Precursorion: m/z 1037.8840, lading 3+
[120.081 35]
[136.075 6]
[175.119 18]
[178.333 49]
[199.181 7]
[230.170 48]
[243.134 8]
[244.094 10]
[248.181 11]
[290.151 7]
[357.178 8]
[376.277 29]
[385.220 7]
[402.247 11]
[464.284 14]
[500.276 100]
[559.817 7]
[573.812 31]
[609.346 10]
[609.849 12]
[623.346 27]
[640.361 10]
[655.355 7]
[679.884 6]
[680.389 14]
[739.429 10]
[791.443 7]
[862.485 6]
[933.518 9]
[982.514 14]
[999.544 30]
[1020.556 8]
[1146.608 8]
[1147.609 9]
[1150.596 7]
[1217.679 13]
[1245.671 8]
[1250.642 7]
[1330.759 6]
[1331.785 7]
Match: [TMT6plex]-DRVGVQDFVLLENFTSEAAFIENLR
Confidence in the match: probable
Also possible: none
Theoretical neutral mass: 3110.6240 Da; Error: +2.0 ppm; Share of listed intensity explained: 70%; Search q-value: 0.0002; Residues the ladder does not order: D1-D7, L11-F14, T15-E17, F20-E22, N23-L24
Assignments:
y1	175.119
y3	402.247
y6	791.443
y7	862.485
y8	933.518
y11	1250.642
b7	999.544
b7^2	500.276
b8	1146.608
b8^2	573.812
b9	1245.671
b9^2	623.346
b10^2	679.884
y3-NH3	385.220
b4-NH3	640.361
b5-NH3	739.429
b7-NH3	982.514
a9	1217.679
internal LE	243.134
internal QD	244.094
internal AAF	290.151
internal LEN	357.178
imm. F	120.081
tag ion	230.170
b8 13C	1147.609

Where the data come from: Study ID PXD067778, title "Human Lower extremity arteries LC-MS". Organism: Homo sapiens. Experimental condition: material: lower extremity artery. Protein cleavage by trypsin. Peptides were fragmented with HCD and the spectra were recorded on TripleTOF 5600.